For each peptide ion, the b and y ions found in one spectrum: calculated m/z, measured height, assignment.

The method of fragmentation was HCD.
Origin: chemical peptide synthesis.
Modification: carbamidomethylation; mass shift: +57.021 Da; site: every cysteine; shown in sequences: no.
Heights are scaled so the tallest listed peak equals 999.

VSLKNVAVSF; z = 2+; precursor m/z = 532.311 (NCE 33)
(166.086 789) [y1]
(187.108 130) [b2]
(253.118 999) [y2]
(321.203 30) [b6²⁺]
(352.187 20) [y3]
(356.721 60) [b7²⁺]
(428.287 30) [b4]
(449.771 20) [b9²⁺]
(542.330 100) [b5]
(641.398 190) [b6]
(712.435 390) [b7]
(764.430 30) [y7]
(811.504 170) [b8]
(877.514 20) [y8]
(898.536 30) [b9]
(964.546 20) [y9]

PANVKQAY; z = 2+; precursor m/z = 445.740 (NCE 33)
(169.097 659) [b2]
(182.081 999) [y1]
(253.118 230) [y2]
(283.140 789) [b3]
(319.685 110) [b6²⁺]
(355.203 170) [b7²⁺]
(381.177 110) [y3]
(382.208 410) [b4]
(509.272 420) [y4]
(510.303 160) [b5]
(638.362 90) [b6]
(709.399 110) [b7]
(722.383 170) [y6]
(793.420 260) [y7]

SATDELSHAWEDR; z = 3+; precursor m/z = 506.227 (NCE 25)
(159.076 180) [b2]
(175.119 20) [y1]
(260.124 20) [b3]
(290.146 40) [y2]
(407.186 30) [y6²⁺]
(450.702 50) [y7²⁺]
(507.244 60) [y8²⁺]
(571.765 140) [y9²⁺]
(605.268 60) [y4]
(629.278 280) [y10²⁺]
(676.305 60) [y5]
(679.802 999) [y11²⁺]
(715.321 70) [y12²⁺]
(813.364 20) [y6]
(900.396 40) [y7]

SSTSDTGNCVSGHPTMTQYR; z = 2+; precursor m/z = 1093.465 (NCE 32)
(175.119 60) [y1]
(338.182 40) [y2]
(466.241 30) [y3]
(567.289 100) [y4]
(698.329 90) [y5]
(799.377 40) [y6]
(804.356 90) [y14²⁺]
(854.880 130) [y15²⁺]
(896.429 999) [y7]
(910.321 50) [b9]
(912.394 50) [y16²⁺]
(1006.433 60) [y18²⁺]
(1033.488 130) [y8]
(1090.510 160) [y9]
(1177.542 350) [y10]
(1276.610 130) [y11]
(1290.501 170) [b13]
(1436.641 60) [y12]
(1550.684 40) [y13]
(1607.705 70) [y14]

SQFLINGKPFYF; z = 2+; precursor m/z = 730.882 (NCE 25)
(166.086 190) [y1]
(216.098 989) [b2]
(329.150 280) [y2]
(363.166 999) [b3]
(476.250 659) [b4]
(493.261 30) [y8²⁺]
(549.803 10) [y9²⁺]
(566.811 10) [b10²⁺]
(573.271 460) [y4]
(589.334 310) [b5]
(623.337 110) [y10²⁺]
(648.343 70) [b11²⁺]
(687.366 10) [y11²⁺]
(701.366 90) [y5]
(703.377 70) [b6]
(758.387 370) [y6]
(760.399 40) [b7]
(872.430 879) [y7]
(888.494 50) [b8]
(985.514 799) [y8]
(1098.598 380) [y9]
(1132.615 180) [b10]
(1245.667 460) [y10]
(1295.678 70) [b11]

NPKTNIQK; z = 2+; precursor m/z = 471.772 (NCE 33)
(147.113 470) [y1]
(212.103 60) [b2]
(275.171 150) [y2]
(278.148 120) [b5²⁺]
(340.198 60) [b3]
(366.224 150) [y6²⁺]
(388.255 60) [y3]
(414.751 999) [y7²⁺]
(441.246 110) [b4]
(502.298 80) [y4]
(555.289 200) [b5]
(603.346 619) [y5]
(668.373 250) [b6]
(731.441 320) [y6]
(796.431 60) [b7]
(828.494 240) [y7]

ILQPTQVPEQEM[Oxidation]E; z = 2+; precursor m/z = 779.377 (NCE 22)
(148.060 20) [y1]
(227.175 50) [b2]
(295.096 110) [y2]
(355.234 140) [b3]
(424.138 40) [y3]
(552.197 30) [y4]
(553.334 20) [b5]
(681.393 120) [b6]
(778.292 999) [y6]
(780.461 599) [b7]
(877.361 150) [y7]
(1005.419 10) [y8]
(1006.557 20) [b9]
(1134.615 30) [b10]
(1203.520 100) [y10]
(1263.658 30) [b11]

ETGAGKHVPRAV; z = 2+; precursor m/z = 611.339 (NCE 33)
(231.098 40) [b2]
(288.119 100) [b3]
(339.706 90) [y6²⁺]
(345.224 40) [y3]
(359.156 50) [b4]
(403.753 60) [y7²⁺]
(416.178 40) [b5]
(432.264 160) [y8²⁺]
(442.277 999) [y4]
(467.783 110) [y9²⁺]
(496.293 410) [y10²⁺]
(517.281 80) [b10²⁺]
(541.346 450) [y5]
(544.273 70) [b6]
(546.817 370) [y11²⁺]
(552.799 150) [b11²⁺]
(678.405 909) [y6]
(681.331 50) [b7]
(780.400 210) [b8]
(806.500 90) [y7]
(863.521 260) [y8]
(934.558 30) [y9]
(991.580 150) [y10]

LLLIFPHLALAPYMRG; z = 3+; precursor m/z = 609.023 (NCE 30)
(227.175 999) [b2]
(312.152 100) [y5²⁺]
(340.259 210) [b3]
(347.671 20) [y6²⁺]
(496.273 40) [y9²⁺]
(526.244 40) [y4]
(564.803 460) [y10²⁺]
(613.329 879) [y11²⁺]
(623.297 420) [y5]
(686.863 410) [y12²⁺]
(694.334 230) [y6]
(743.405 230) [y13²⁺]
(799.947 709) [y14²⁺]
(807.418 260) [y7]
(856.489 170) [y15²⁺]
(878.455 480) [y8]
(991.539 270) [y9]
(1018.645 20) [b9]
(1128.598 70) [y10]
(1225.651 210) [y11]
(1372.719 40) [y12]